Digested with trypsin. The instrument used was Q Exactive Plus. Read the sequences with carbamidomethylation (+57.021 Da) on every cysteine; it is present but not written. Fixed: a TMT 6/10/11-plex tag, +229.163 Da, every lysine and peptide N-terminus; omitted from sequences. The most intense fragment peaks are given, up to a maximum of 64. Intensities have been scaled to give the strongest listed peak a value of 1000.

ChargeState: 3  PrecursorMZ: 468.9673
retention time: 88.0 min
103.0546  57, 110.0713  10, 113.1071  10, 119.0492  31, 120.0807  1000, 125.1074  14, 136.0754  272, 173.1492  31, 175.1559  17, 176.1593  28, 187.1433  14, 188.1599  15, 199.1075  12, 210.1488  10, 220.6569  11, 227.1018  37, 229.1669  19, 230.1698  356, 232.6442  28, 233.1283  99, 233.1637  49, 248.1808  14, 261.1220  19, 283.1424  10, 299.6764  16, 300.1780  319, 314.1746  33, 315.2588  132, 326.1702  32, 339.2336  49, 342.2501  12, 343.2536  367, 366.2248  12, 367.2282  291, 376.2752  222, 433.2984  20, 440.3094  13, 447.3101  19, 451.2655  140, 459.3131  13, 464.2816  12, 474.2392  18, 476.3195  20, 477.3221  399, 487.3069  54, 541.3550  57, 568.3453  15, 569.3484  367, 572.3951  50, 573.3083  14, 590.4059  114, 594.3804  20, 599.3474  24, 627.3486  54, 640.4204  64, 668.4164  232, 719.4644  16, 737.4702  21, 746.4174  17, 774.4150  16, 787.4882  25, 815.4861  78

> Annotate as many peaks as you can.
376.2752: y1 | 477.3221: y2 | 590.4059: y3 | 737.4702: y4 | 343.2536: b1 | 440.3094: b2 | 569.3484: b3 | 668.4164: b4 | 815.4861: b5 | 459.3131: y2-H2O | 572.3951: y3-H2O | 719.4644: y4-H2O | 315.2588: a1 | 541.3550: a3 | 640.4204: a4 | 787.4882: a5 | 199.1075: internal PE-CO | 227.1018: internal PE | 326.1702: internal PEV | 120.0807: immonium F | 230.1698: intact tag

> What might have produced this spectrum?
IPEVFLTK (99%)

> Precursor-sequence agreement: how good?
We calculate m/z 468.9671, so the error is +0.5 ppm.